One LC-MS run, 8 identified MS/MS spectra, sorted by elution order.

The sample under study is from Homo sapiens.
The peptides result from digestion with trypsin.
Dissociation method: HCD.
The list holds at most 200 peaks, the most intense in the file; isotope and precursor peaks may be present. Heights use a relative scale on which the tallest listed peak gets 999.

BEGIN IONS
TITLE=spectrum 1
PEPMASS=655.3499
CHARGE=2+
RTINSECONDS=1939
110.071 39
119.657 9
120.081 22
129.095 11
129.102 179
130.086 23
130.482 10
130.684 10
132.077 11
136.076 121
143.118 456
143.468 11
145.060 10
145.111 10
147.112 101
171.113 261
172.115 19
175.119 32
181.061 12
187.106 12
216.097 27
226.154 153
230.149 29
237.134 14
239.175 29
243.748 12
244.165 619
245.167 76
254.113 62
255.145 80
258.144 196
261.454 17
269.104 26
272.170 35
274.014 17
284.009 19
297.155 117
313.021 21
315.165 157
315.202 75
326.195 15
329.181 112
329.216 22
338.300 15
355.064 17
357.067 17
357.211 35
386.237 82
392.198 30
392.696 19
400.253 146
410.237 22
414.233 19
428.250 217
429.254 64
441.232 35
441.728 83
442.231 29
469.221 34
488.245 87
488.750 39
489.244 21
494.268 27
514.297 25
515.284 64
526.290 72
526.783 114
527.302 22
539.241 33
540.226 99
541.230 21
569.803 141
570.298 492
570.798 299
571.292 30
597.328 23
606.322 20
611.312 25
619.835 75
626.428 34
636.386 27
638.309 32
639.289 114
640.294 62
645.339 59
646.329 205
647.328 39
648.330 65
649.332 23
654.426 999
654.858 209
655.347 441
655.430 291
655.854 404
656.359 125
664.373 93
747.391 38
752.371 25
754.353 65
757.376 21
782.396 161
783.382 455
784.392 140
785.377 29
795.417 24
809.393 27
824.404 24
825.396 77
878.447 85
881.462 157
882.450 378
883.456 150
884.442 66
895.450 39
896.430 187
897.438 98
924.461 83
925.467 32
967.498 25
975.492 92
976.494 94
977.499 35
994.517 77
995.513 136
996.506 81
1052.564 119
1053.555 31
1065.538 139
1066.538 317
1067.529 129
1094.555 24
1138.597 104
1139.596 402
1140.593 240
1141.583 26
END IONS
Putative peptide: AVSGIVHMQ[+0.9840]AAPK
ID confidence: near certain, 99%
Formula: C57H96N16O17S
Calculated monoisotopic mass: 1308.6860 Da
Mass error: -0.6 ppm
Matched intensity: 61%
Protein match: 11-beta-hydroxysteroid dehydrogenase 1 (HSD11B1, P28845)
Species: Homo sapiens
Neutral mass: 1308.685 Da
Peak labels: y(1) +K 147.112; y(2) +P 244.165; y(3) +A 315.202; y(4) +A 386.237; y(5) +Q[+0.9840] 515.284; y(6) +M 646.329; y(7) +H 783.382; y(7)++ 392.198; y(8) +V 882.450; y(8)++ 441.728; y(10) +GI 1052.564; y(10)++ 526.783; y(11) +S 1139.596; y(11)++ 570.298; y(12)++ +V 619.835; b(2) +AV 171.113; b(3) +S 258.144; b(4) +G 315.165; b(5) +I 428.250; b(7) +VH 664.373; b(8) +M 795.417; b(9) +Q[+0.9840] 924.461; b(10) +A 995.513; b(11) +A 1066.538; y(1)-H2O 129.102; y(1)-NH3 130.086; y(2)-H2O 226.154; y(12)-NH3++ 611.312; b(4)-H2O 297.155; b(5)-H2O 410.237; a(2) 143.118; a(3) 230.149; a(5) 400.253; a(7) 636.386; a(10) 967.498; precursor++ 655.347; internal SG 145.060; internal VS 187.106; internal VH 237.134; internal HM 269.104; internal VSGI 357.211; immonium H 110.071; b(2) 13C 172.115; y(2) 13C 245.167; y(7)++ 13C 392.696; b(5) 13C 429.254; y(8)++ 13C 442.231; y(11)++ 13C 570.798; y(6) 13C 647.328; precursor++ 13C 655.854; precursor++ 13C2 656.359; y(7) 13C 784.392; y(8) 13C 883.456; b(9) 13C 925.467; y(11) 13C 1140.593

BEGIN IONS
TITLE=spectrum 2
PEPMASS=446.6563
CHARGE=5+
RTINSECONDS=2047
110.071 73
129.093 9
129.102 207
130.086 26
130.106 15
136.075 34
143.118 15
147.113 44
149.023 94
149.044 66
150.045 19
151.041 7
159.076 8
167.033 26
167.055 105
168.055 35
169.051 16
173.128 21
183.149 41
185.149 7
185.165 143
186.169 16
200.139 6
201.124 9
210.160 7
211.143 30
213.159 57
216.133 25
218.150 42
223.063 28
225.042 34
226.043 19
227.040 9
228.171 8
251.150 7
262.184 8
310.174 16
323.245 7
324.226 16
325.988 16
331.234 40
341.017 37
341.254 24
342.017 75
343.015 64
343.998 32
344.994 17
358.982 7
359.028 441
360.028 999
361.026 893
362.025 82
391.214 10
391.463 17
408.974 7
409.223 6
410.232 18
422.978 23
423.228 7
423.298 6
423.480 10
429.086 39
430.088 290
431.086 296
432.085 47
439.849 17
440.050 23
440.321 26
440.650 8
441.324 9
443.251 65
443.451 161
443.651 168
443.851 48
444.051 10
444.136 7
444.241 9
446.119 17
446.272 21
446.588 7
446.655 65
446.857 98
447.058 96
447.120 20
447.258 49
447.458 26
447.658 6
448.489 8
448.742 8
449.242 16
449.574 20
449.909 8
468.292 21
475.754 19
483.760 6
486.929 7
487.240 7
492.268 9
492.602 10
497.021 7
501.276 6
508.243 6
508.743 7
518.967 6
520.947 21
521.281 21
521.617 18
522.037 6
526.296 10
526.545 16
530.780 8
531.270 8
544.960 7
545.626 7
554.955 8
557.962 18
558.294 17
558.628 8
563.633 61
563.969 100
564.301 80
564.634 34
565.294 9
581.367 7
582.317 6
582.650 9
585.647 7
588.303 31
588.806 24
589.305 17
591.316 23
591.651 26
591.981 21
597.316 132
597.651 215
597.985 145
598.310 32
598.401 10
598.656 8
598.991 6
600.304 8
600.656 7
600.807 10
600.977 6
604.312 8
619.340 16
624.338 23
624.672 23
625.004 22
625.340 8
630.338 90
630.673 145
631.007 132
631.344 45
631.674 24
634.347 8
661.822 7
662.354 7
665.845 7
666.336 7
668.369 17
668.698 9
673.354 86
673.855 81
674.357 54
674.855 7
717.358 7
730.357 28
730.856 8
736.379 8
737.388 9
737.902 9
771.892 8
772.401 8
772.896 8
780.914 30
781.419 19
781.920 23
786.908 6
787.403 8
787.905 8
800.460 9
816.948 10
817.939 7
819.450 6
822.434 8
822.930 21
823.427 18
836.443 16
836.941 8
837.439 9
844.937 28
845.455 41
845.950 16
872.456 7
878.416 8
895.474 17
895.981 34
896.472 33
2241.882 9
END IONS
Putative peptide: KVIVTGASKGIGREMAYHLAK
ID confidence: near certain, 99%
Formula: C99H169N29O27S
Calculated monoisotopic mass: 2228.2463 Da
Mass error: -0.5 ppm
Matched intensity: 37%
Protein match: 11-beta-hydroxysteroid dehydrogenase 1 (HSD11B1, P28845)
Species: Homo sapiens
Neutral mass: 2228.245 Da
Peak labels: y(1) +K 147.113; y(2) +A 218.150; y(3) +L 331.234; y(4) +H 468.292; y(10)++ 588.303; y(12)++ +GI 673.354; y(12)+++ 449.242; y(14)++ +SK 780.914; y(14)+++ 520.947; y(16)+++ +GA 563.633; y(17)++ +T 895.474; y(17)+++ 597.316; y(18)+++ +V 630.338; b(2) +KV 228.171; b(3) +I 341.254; b(4) +V 440.321; y(1)-H2O 129.102; y(1)-NH3 130.086; y(2)-H2O 200.139; y(2)-NH3 201.124; b(2)-H2O 210.160; b(2)-NH3 211.143; b(3)-H2O 323.245; b(3)-NH3 324.226; b(4)-NH3 423.298; b(5)-H2O++ 262.184; b(6)-NH3 581.367; precursor-NH3^5 443.251; precursor^5 446.655; immonium H 110.071; immonium Y 136.075; y(1)-H2O 13C 130.106; b(4) 13C 441.324; precursor-NH3^5 13C 443.451; precursor-NH3^5 13C2 443.651; precursor-NH3^5 13C3 443.851; precursor^5 13C 446.857; precursor^5 13C2 447.058; precursor^5 13C3 447.258; y(12)+++ 13C 449.574; y(12)+++ 13C2 449.909; y(14)+++ 13C 521.281; y(14)+++ 13C2 521.617; y(16)+++ 13C 563.969; y(16)+++ 13C2 564.301; y(16)+++ 13C3 564.634; y(10)++ 13C 588.806; y(10)++ 13C2 589.305; y(17)+++ 13C 597.651; y(17)+++ 13C2 597.985; y(18)+++ 13C 630.673; y(18)+++ 13C2 631.007; y(18)+++ 13C3 631.344; y(12)++ 13C 673.855; y(12)++ 13C2 674.357; y(12)++ 13C3 674.855; y(14)++ 13C 781.419; y(14)++ 13C2 781.920; y(17)++ 13C 895.981

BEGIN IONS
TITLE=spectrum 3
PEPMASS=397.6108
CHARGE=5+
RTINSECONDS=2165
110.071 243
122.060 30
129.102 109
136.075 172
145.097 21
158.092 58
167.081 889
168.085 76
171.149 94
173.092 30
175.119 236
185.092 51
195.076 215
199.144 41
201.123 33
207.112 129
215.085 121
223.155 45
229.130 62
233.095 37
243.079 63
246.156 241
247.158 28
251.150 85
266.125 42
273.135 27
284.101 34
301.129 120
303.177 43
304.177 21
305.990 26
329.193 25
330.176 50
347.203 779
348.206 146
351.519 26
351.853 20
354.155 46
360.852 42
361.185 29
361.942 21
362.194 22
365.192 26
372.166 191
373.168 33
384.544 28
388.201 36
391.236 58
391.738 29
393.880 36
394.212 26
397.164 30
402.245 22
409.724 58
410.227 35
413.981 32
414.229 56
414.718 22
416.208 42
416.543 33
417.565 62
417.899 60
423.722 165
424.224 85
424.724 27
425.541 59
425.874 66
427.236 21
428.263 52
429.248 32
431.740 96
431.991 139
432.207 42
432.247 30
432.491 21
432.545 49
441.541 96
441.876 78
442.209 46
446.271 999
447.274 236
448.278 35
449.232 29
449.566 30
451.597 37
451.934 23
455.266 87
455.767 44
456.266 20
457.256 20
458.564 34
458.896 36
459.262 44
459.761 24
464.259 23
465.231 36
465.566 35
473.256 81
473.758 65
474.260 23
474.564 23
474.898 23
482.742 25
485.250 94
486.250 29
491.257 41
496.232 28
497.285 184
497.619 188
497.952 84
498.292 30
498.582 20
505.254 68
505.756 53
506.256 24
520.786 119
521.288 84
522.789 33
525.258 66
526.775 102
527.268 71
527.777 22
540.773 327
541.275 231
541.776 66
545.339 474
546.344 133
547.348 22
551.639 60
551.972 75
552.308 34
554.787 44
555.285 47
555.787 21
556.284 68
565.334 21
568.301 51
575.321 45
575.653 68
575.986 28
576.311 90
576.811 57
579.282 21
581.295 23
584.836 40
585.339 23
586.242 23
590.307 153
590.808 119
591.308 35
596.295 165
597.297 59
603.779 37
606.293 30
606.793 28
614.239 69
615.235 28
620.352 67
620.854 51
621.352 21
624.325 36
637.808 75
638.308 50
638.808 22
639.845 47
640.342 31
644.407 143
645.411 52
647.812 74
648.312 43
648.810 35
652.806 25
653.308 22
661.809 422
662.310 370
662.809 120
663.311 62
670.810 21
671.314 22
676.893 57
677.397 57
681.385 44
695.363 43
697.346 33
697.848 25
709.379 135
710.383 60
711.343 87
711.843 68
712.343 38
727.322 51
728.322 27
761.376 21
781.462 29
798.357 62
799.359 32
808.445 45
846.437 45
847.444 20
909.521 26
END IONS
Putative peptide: EMAYHLAKMGAHVVVTAR
ID confidence: near certain, 99%
Formula: C87H142N26O23S2
Calculated monoisotopic mass: 1983.0183 Da
Mass error: -0.3 ppm
Matched intensity: 54%
Protein match: 11-beta-hydroxysteroid dehydrogenase 1 (HSD11B1, P28845)
Species: Homo sapiens
Neutral mass: 1983.018 Da
Peak labels: y(1) +R 175.119; y(2) +A 246.156; y(3) +T 347.203; y(4) +V 446.271; y(5) +V 545.339; y(6) +V 644.407; y(7) +H 781.462; y(7)++ 391.236; y(9) +GA 909.521; y(9)++ 455.266; y(10)++ +M 520.786; y(11)++ +K 584.836; y(12)++ +A 620.352; y(13)++ +L 676.893; y(13)+++ 451.597; y(14)+++ +H 497.285; y(15)+++ +Y 551.639; y(16)+++ +A 575.321; b(12)++ 670.810; y(1)-NH3 158.092; y(2)-NH3 229.130; y(3)-H2O 329.193; y(3)-NH3 330.176; y(4)-H2O 428.263; y(4)-NH3 429.248; b(2)-H2O 243.079; b(5)-H2O 614.239; b(6)-H2O 727.322; b(7)-H2O 798.357; b(12)-H2O++ 661.809; b(13)-H2O++ 711.343; b(14)-NH3++ 761.376; a(2) 233.095; internal TA-CO 145.097; internal VV-CO 171.149; internal TA 173.092; internal VV 199.144; internal VT 201.123; internal HL-CO 223.155; internal HL 251.150; internal GAH 266.125; internal YH-CO 273.135; internal YH 301.129; internal GAHV 365.192; internal AYH 372.166; internal AKMG 388.201; internal MGAH 397.164; internal AYHL 485.250; immonium H 110.071; immonium Y 136.075; y(2) 13C 247.158; y(3) 13C 348.206; internal AYH 13C 373.168; y(7)++ 13C 391.738; y(4) 13C 447.274; y(4) 13C2 448.278; y(13)+++ 13C 451.934; y(9)++ 13C 455.767; y(9)++ 13C2 456.266; internal AYHL 13C 486.250; y(14)+++ 13C 497.619; y(14)+++ 13C2 497.952; y(10)++ 13C 521.288; y(5) 13C 546.344; y(5) 13C2 547.348; y(15)+++ 13C 551.972; y(15)+++ 13C2 552.308; y(16)+++ 13C 575.653; y(16)+++ 13C2 575.986; y(11)++ 13C 585.339; y(12)++ 13C 620.854; y(12)++ 13C2 621.352; y(6) 13C 645.411; b(12)-H2O++ 13C 662.310; b(12)-H2O++ 13C2 662.809; b(12)-H2O++ 13C3 663.311; b(12)++ 13C 671.314; y(13)++ 13C 677.397; b(13)-H2O++ 13C 711.843; b(13)-H2O++ 13C2 712.343; b(6)-H2O 13C 728.322; b(7)-H2O 13C 799.359

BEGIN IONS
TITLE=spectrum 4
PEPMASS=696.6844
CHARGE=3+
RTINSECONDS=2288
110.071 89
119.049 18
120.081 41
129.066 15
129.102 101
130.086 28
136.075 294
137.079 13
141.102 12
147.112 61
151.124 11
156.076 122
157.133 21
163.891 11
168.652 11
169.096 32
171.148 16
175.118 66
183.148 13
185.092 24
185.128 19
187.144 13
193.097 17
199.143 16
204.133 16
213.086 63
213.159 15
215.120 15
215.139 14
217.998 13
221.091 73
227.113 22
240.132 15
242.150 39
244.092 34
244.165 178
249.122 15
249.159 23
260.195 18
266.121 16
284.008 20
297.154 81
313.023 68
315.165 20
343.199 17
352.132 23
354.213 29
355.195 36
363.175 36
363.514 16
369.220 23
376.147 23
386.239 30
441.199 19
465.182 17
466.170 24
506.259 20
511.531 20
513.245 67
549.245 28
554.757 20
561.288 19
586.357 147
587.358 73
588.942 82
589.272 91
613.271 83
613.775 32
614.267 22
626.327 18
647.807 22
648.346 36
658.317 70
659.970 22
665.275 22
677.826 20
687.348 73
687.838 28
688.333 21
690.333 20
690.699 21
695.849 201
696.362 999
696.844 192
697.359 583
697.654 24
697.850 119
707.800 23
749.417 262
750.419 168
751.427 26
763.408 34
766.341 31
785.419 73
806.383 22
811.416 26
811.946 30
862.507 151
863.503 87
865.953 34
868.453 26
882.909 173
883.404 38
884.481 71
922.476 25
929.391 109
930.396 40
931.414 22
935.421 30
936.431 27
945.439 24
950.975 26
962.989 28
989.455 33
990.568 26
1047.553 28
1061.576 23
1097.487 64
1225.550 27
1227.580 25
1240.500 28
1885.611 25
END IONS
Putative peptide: YGMNPHQTPAQLYTLQPK as its M+1 isotope
ID confidence: very likely, 90%
Formula: C94H143N25O27S
Calculated monoisotopic mass: 2086.0306 Da
Matched intensity: 35%
Protein match: Bifunctional purine biosynthesis protein ATIC (ATIC, P31939)
Species: Homo sapiens
Neutral mass: 2087.031 Da (M+1 peak)
Peak labels: y(1) +K 147.112; y(2) +P 244.165; y(5) +TLQ 586.357; y(6) +Y 749.417; y(7) +L 862.507; y(8) +Q 990.568; y(9) +A 1061.576; y(15)++ 868.453; b(2) +YG 221.091; b(3) +M 352.132; b(4) +N 466.170; b(8) 929.391; b(10) +PA 1097.487; b(10)++ 549.245; b(11) +Q 1225.550; b(11)++ 613.271; y(1)-H2O 129.102; y(1)-NH3 130.086; y(3)-H2O 354.213; y(3)-NH3 355.195; a(2) 193.097; precursor-H2O+++ 690.333; internal PAQ 297.154; internal TLQ 343.199; internal PHQ 363.175; internal QLYT 506.259; immonium H 110.071; immonium Y 136.075; immonium Y 13C 137.079; y(5) 13C 587.358; b(11)++ 13C 613.775; y(6) 13C 750.419; y(6) 13C2 751.427; y(7) 13C 863.503; b(8) 13C 930.396

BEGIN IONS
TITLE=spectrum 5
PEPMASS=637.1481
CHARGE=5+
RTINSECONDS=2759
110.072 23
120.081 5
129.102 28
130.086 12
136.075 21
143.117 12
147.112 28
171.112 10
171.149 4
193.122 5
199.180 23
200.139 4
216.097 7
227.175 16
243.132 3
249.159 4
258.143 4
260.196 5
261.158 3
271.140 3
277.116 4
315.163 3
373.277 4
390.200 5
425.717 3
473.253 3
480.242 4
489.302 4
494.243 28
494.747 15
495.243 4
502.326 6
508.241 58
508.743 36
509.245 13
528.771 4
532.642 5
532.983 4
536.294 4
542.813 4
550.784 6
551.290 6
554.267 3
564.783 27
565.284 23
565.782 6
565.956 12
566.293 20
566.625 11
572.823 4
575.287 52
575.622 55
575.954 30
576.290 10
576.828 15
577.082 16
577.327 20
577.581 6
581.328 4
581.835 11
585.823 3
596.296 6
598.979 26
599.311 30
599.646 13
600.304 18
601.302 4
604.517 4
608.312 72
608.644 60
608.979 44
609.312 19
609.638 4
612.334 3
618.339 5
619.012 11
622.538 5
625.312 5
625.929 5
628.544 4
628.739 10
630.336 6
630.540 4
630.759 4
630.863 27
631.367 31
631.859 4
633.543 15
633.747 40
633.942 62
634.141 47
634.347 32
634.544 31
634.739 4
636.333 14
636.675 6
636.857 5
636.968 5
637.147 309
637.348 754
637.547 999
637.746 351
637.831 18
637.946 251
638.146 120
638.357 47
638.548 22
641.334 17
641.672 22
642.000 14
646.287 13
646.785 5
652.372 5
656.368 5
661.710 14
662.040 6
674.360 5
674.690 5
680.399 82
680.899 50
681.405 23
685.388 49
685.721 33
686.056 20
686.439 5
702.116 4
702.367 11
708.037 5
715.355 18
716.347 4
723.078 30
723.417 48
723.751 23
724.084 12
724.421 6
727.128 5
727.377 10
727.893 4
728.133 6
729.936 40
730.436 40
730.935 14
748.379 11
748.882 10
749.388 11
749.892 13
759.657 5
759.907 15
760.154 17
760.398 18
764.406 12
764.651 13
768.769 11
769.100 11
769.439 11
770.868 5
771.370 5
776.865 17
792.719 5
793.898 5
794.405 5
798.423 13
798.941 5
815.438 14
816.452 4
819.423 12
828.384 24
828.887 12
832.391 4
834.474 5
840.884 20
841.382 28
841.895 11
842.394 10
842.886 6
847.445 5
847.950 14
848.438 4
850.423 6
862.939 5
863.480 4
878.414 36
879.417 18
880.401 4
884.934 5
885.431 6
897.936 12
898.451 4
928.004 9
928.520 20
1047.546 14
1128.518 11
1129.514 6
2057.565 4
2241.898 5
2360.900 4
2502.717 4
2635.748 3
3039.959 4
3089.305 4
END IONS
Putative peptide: GIGREMAYHLAKMGAHVVVTARSKETLQK
ID confidence: near certain, 98%
Formula: C138H233N43O39S2
Calculated monoisotopic mass: 3180.7012 Da
Mass error: +0.9 ppm
Matched intensity: 73%
Protein match: 11-beta-hydroxysteroid dehydrogenase 1 (HSD11B1, P28845)
Species: Homo sapiens
Neutral mass: 3180.704 Da
Peak labels: y(1) +K 147.112; y(4) +TLQ 489.302; y(5) +E 618.339; y(10)++ 581.328; y(11)++ +V 630.863; y(12)++ +V 680.399; y(13)++ +V 729.936; y(14)+++ +H 532.642; y(17)++ +MGA 928.004; y(17)+++ 619.012; y(18)+++ +K 661.710; y(19)+++ +A 685.388; y(20)+++ +L 723.078; y(21)+++ +H 768.769; b(2) +GI 171.112; b(7) 715.355; b(8) +Y 878.414; b(9)++ +H 508.241; b(10)++ +L 564.783; b(11)++ +A 600.304; b(15)++ 793.898; b(16)+++ +H 575.287; b(17)+++ +V 608.312; b(18)+++ +V 641.334; b(19)+++ +V 674.360; b(20)+++ +T 708.037; y(1)-H2O 129.102; y(1)-NH3 130.086; y(2)-NH3 258.143; y(7)-NH3 816.452; y(10)-NH3++ 572.823; a(2) 143.117; a(3) 200.139; a(8) 850.423; precursor-H2O^5 633.543; precursor-NH3^5 633.747; precursor^5 637.147; immonium H 110.072; immonium Y 136.075; b(9)++ 13C 508.743; b(9)++ 13C2 509.245; b(10)++ 13C 565.284; b(10)++ 13C2 565.782; b(16)+++ 13C 575.622; b(16)+++ 13C2 575.954; b(16)+++ 13C3 576.290; b(17)+++ 13C 608.644; b(17)+++ 13C2 608.979; b(17)+++ 13C3 609.312; y(11)++ 13C 631.367; precursor-NH3^5 13C 633.942; precursor-NH3^5 13C2 634.141; precursor-NH3^5 13C3 634.347; precursor^5 13C 637.348; precursor^5 13C2 637.547; precursor^5 13C3 637.746; b(18)+++ 13C 641.672; b(18)+++ 13C2 642.000; y(18)+++ 13C 662.040; b(19)+++ 13C 674.690; y(12)++ 13C 680.899; y(12)++ 13C2 681.405; y(19)+++ 13C 685.721; y(19)+++ 13C2 686.056; y(20)+++ 13C 723.417; y(20)+++ 13C2 723.751; y(20)+++ 13C3 724.084; y(13)++ 13C 730.436; y(13)++ 13C2 730.935; y(21)+++ 13C 769.100; y(21)+++ 13C2 769.439; b(15)++ 13C 794.405; b(8) 13C 879.417

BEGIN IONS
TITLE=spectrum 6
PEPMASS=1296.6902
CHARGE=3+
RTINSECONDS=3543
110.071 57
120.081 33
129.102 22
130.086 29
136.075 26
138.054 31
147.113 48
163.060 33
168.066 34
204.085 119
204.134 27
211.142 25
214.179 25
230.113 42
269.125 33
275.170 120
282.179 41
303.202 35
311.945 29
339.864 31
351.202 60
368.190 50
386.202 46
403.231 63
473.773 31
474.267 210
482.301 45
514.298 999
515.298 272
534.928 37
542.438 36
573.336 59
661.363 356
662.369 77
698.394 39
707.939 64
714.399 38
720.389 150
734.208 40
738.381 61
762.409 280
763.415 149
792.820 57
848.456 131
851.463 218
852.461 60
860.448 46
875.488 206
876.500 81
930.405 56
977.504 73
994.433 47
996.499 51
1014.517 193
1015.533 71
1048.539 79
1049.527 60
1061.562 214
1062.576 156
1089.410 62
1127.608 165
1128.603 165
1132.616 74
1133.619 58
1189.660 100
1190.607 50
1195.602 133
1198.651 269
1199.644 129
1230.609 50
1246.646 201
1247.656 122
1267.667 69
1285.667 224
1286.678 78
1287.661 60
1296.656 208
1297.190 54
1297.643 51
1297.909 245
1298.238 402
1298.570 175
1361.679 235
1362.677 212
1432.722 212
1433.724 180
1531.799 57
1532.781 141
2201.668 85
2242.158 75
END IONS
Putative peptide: TEIAHSVLYLASPLASYVTGAVLVADGGAWLTFPNGVK
ID confidence: near certain, 99%
Formula: C181H279N43O52
Calculated monoisotopic mass: 3887.0509 Da
Mass error: -0.6 ppm
Matched intensity: 59%
Protein match: Peroxisomal 2,4-dienoyl-CoA reductase [(3E)-enoyl-CoA-producing] (DECR2, Q9NUI1)
Species: Homo sapiens
Neutral mass: 3887.049 Da
Peak labels: y(1) +K 147.113; y(3) +GV 303.202; y(5) +PN 514.298; y(6) +F 661.363; y(7) +T 762.409; y(8) +L 875.488; y(9) +W 1061.562; y(10) +A 1132.616; y(11) +G 1189.660; y(12) +G 1246.646; y(13) +D 1361.679; y(14) +A 1432.722; y(15) +V 1531.799; b(7) 738.381; b(8) +L 851.463; b(9) +Y 1014.517; b(10) +L 1127.608; b(11) +A 1198.651; b(12) +S 1285.667; y(1)-H2O 129.102; y(1)-NH3 130.086; b(9)-H2O 996.499; b(12)-H2O 1267.667; internal PL 211.142; internal TGA 230.113; internal PNG 269.125; internal PLA 282.179; internal PNGV 368.190; immonium H 110.071; immonium F 120.081; immonium Y 136.075; y(5) 13C 515.298; y(6) 13C 662.369; y(7) 13C 763.415; b(8) 13C 852.461; b(10) 13C 1128.603; y(10) 13C 1133.619; y(12) 13C 1247.656; b(12) 13C 1286.678; y(13) 13C 1362.677; y(14) 13C 1433.724

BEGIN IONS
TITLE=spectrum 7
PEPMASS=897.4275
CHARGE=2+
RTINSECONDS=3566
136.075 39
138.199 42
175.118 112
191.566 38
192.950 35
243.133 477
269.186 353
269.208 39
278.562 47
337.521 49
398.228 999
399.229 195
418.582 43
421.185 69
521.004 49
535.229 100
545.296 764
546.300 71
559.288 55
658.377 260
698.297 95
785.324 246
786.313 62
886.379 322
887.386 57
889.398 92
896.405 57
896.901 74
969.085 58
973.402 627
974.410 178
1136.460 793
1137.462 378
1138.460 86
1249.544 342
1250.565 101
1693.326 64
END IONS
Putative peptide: [+42.0106]-ILEFLYSTSYNMDR
ID confidence: near certain, 99%
Formula: C81H120N18O26S
Calculated monoisotopic mass: 1792.8342 Da
Mass error: +3.5 ppm
Matched intensity: 88%
Protein match: 11-beta-hydroxysteroid dehydrogenase 1 (HSD11B1, P28845)
Species: Homo sapiens
Neutral mass: 1792.840 Da
Peak labels: y(1) +R 175.118; y(3) +MD 421.185; y(4) +N 535.229; y(5) +Y 698.297; y(6) +S 785.324; y(7) +T 886.379; y(8) +S 973.402; y(9) +Y 1136.460; y(10) +L 1249.544; b(2) +[+42.0106]-IL 269.186; b(3) +E 398.228; b(4) +F 545.296; b(5) +L 658.377; internal LE 243.133; immonium Y 136.075; b(3) 13C 399.229; b(4) 13C 546.300; y(7) 13C 887.386; y(8) 13C 974.410; y(9) 13C 1137.462; y(9) 13C2 1138.460

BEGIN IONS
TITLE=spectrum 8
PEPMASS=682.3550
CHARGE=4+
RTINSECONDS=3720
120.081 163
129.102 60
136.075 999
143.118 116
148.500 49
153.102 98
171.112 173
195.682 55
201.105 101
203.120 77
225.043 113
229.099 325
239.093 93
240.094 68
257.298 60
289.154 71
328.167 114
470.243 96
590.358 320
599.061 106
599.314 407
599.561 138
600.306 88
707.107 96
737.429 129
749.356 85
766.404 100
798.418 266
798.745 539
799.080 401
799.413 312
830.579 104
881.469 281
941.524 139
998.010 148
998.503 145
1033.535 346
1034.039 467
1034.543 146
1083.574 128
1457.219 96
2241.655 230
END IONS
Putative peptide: VAYPMVAAYSASKFALDGFFSSIRK
ID confidence: very likely, 90%
Formula: C128H192N30O34S
Calculated monoisotopic mass: 2725.3938 Da
Mass error: -1.1 ppm
Matched intensity: 71%
Protein match: 11-beta-hydroxysteroid dehydrogenase 1 (HSD11B1, P28845)
Species: Homo sapiens
Neutral mass: 2725.391 Da
Peak labels: y(5) 590.358; y(6) +F 737.429; y(8) +GF 941.524; y(18)++ 998.010; y(19)++ +A 1033.535; y(22)+++ +PMV 798.418; y(22)++++ 599.061; b(2) +VA 171.112; y(1)-H2O 129.102; b(2)-H2O 153.102; a(2) 143.118; internal PM-CO 201.105; internal PM 229.099; internal PMV 328.167; internal PMVAA 470.243; immonium F 120.081; immonium Y 136.075; y(22)+++ 13C 798.745; y(22)+++ 13C2 799.080; y(22)+++ 13C3 799.413; y(18)++ 13C 998.503; y(19)++ 13C 1034.039; y(19)++ 13C2 1034.543